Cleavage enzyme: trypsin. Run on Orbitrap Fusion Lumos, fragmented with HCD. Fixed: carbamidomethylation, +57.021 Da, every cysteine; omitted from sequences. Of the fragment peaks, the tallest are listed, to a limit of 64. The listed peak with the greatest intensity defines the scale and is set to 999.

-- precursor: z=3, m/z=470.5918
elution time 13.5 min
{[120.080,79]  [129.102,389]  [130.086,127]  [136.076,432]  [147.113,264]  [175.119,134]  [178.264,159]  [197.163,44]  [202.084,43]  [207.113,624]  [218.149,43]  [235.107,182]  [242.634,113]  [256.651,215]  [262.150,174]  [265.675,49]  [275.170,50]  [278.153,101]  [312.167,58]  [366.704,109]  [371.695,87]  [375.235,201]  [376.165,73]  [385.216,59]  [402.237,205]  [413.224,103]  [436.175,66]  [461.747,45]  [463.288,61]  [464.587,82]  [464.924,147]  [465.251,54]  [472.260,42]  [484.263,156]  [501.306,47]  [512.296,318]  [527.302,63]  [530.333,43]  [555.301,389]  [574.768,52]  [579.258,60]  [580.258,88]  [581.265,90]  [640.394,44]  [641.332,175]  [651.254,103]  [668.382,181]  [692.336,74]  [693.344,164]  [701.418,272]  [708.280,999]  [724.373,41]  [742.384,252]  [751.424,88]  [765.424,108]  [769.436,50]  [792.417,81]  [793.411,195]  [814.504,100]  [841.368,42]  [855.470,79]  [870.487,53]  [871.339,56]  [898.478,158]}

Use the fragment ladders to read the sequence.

Precursor m/z 470.5918, charge 3+, neutral mass 1408.754 Da.

In the y series, reading runs from the C-terminus and begins at water plus a proton (19.018):
y1 175.119: +156.101 = R
y2 262.150: +87.031 = S
y3 375.235: +113.085 = L/I
y4 512.296: +137.061 = H
y5 641.332: +129.036 = E
y6 742.384: +101.052 = T
y7 855.470: +113.086 = L/I
Step from the last y ion to MH+: 554.29 = an unassigned stretch

b series from the N-terminal end, starting value H+ (1.007):
b? 413.224: +412.217 = an unassigned stretch
b? 484.263: +71.039 = A
b? 555.301: +71.038 = A
b? 668.382: +113.081 = L/I
b? 769.436: +101.054 = T
b? 898.478: +129.042 = E

Result: <gap 412.217>AALTEHLSR, incomplete where a mass is shown. L = Leu or Ile.

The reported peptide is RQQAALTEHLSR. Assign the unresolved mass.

The gap of 412.217 is RQQ, calculated 412.218.
Peptide mass: 1408.754 Da (calculated).

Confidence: 99%
Fragment assignments:
m/z 207.113: b3 2+
m/z 555.301: b5
m/z 512.296: y4
m/z 742.384: y6
m/z 256.651: y4 2+
m/z 375.235: y3
m/z 668.382: b6
m/z 641.332: y5
m/z 262.150: y2
m/z 898.478: b8
m/z 484.263: b4
m/z 175.119: y1
m/z 242.634: b4 2+
m/z 413.224: b3
m/z 278.153: b5 2+
m/z 751.424: b7-H2O
m/z 371.695: y6 2+
m/z 464.587: p-H2O 3+
m/z 855.470: y7
m/z 527.302: a5
m/z 385.216: b7 2+
m/z 312.167: y5-H2O 2+
m/z 769.436: b7
m/z 724.373: y6-H2O